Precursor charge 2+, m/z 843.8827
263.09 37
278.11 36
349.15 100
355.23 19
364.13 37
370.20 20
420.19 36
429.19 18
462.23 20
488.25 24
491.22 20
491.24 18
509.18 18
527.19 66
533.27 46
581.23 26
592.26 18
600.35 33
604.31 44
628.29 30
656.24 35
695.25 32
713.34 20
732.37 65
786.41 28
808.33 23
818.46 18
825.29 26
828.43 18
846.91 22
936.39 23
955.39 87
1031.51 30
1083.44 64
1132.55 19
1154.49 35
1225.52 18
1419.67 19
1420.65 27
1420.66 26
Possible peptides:
#1 YNALAAQLGEEYTDE - high
PTMs: none | Calculated mass: 1685.7421 Da | Mass error: +5.2 ppm | Intensity explained: 60% | Bonds covered: 10 of 14 | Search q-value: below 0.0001 | Protein match: Energy-dependent translational throttle protein EttA (ettA, A0A0H3CA59) | Position in protein: 104-118 | Measured neutral mass: 1685.751 Da | Residues the ladder does not order: Y1-N2, L8-E10, D14-E15
Annotated peaks: y2 at 263.09, b2 at 278.11, b3 at 349.15, y3 at 364.13, int NALA at 370.20, b4 at 462.23, y4-18 at 509.18, y4 at 527.19, b5 at 533.27, b6 at 604.31, y5 at 656.24, b7 at 732.37, b8-17 at 828.43, y8 at 955.39, b10 at 1031.51, y9 at 1083.44, y10 at 1154.49, y11 at 1225.52

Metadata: The sample analysed here came from Caulobacter vibrioides NA1000. Sample conditions: strain: NA1000; medium: PYE. Protease for the digest: trypsin. Acquisition was done on timsTOF Pro.